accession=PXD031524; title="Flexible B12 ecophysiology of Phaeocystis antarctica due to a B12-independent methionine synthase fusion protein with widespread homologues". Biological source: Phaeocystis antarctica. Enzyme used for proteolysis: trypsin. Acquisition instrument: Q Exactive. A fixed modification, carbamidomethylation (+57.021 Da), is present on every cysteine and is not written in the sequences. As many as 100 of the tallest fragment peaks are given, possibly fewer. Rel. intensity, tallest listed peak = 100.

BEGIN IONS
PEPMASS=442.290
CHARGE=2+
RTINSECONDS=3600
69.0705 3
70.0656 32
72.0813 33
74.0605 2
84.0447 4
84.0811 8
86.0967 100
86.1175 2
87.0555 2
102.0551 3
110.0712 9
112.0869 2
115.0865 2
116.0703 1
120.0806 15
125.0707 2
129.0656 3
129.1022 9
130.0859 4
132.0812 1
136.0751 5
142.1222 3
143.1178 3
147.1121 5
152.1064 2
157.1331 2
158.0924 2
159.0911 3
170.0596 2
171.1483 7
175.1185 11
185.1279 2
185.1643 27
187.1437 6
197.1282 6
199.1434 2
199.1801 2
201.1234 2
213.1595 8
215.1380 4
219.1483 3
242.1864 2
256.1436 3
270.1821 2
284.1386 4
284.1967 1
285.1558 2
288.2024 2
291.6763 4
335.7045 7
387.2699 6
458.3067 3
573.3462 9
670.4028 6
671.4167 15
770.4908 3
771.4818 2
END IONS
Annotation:
y1	175.1185
y2	288.2024
y3	387.2699
y6	671.4167
y7	770.4908
b2	213.1595
b3	270.1821
y1-17	158.0924
a2	185.1643
a3	242.1864
internal-GLN	285.1558
imm(V)	72.0813
imm(L/I)	86.0967
imm(N)	87.0555
imm(R-17)	112.0869
Top candidate: IVGLNVLR
How sure: 0.99
Modified residues: none; Molecular formula: C40H74N12O10; Calculated monoisotopic mass: 882.5651 Da; Backbone bonds with an ion: 6 of 7; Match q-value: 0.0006